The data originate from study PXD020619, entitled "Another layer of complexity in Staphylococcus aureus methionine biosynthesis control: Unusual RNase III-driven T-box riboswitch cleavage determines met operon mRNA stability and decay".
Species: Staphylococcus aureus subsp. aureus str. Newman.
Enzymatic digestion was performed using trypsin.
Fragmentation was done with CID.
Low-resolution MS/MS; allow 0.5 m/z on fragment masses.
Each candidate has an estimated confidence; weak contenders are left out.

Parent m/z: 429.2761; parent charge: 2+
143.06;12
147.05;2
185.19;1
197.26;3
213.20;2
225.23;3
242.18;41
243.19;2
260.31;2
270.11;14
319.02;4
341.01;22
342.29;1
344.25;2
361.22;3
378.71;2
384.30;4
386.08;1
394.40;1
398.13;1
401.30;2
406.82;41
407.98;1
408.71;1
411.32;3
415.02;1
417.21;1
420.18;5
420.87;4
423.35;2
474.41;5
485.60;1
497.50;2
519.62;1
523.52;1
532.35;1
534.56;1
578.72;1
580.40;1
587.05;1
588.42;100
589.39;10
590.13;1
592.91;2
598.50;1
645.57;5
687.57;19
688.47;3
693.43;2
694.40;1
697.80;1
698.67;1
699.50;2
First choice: [Carbamidomethyl]-LVNITIK 85%
PTMs: carbamidomethylation on the N-terminus; Chemical formula: C39H72N10O11; Theoretical neutral mass: 856.5382 Da; Share of listed intensity explained: 60%; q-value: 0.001; Neutral mass: 856.538 Da; Residues the ladder does not order: T5-K7
Explained peaks: 361.22 is y3, 474.41 is y4, 588.42 is y5, 687.57 is y6, 270.11 is b2, 384.30 is b3, 143.06 is a1, 242.18 is a2, 589.39 is y5+i, 688.47 is y6+i